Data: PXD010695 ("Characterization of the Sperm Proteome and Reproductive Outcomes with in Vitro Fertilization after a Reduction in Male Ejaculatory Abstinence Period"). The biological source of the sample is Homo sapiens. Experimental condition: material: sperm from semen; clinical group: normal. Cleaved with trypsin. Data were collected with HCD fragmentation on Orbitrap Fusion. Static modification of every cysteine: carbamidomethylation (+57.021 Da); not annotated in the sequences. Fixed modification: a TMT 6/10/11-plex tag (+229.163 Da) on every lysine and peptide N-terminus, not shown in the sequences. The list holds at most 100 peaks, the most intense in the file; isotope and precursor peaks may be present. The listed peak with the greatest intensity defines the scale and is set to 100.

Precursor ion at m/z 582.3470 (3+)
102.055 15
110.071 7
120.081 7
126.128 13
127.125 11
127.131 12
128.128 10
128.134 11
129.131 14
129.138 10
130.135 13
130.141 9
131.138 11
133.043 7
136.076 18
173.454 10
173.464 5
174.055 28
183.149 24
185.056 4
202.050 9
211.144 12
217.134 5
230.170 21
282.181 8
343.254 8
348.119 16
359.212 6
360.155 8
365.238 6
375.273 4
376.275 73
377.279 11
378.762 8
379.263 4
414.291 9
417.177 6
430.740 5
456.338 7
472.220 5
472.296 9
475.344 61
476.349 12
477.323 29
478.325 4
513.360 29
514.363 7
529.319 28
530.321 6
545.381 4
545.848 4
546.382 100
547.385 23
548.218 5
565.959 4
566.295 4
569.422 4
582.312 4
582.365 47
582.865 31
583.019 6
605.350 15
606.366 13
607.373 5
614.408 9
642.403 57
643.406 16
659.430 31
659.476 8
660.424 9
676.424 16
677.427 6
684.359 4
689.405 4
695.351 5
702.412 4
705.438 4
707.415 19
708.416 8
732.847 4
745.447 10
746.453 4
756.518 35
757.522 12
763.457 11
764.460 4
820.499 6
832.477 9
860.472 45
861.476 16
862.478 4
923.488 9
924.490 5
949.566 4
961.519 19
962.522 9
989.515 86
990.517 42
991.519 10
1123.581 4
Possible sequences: {"ELGIW[Dioxidation]EPLAVK": "high, 90%"}
Chemical formula: C76[13C]8H135N15[15N]2O22; Calculated monoisotopic mass: 1744.0177 Da; Precursor mass error: +0.9 ppm; Matched intensity: 62%; Backbone bonds with an ion: 9 of 10; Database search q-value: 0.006; Precursor neutral mass: 1744.019 Da; Order not fixed by the main ion series: P7-L8
Explained peaks: 546.382 = y3+ | 989.515 = b6+ | 376.275 = y1+ | 475.344 = y2+ | 642.403 = b4+ | 860.472 = b5+ | 990.517 = b6+ isotope | 756.518 = y5+ | 529.319 = b3+ | 183.149 = int PL-CO | 547.385 = y3+ isotope | 230.170 = tag ion | 961.519 = a6+ | 643.406 = b4+ isotope | 861.476 = b5+ isotope | 348.119 = int W[Dioxidation]E | 102.055 = immonium E | 129.131 = reporter | 130.135 = reporter | 126.128 = reporter | 127.131 = reporter | 476.349 = y2+ isotope | 211.144 = int PL | 757.522 = y5+ isotope | 128.134 = reporter | 377.279 = y1+ isotope | 131.138 = reporter | 127.125 = reporter | 991.519 = b6+ 2nd isotope | 128.128 = reporter | 129.138 = reporter | 472.296 = b2+ | 614.408 = a4+ | 962.522 = a6+ isotope | 130.141 = reporter | 832.477 = a5+ | 378.762 = y5++ | 282.181 = int PLA | 359.212 = b1+ | 530.321 = b3+ isotope | 862.478 = b5+ 2nd isotope | 379.263 = y5++ isotope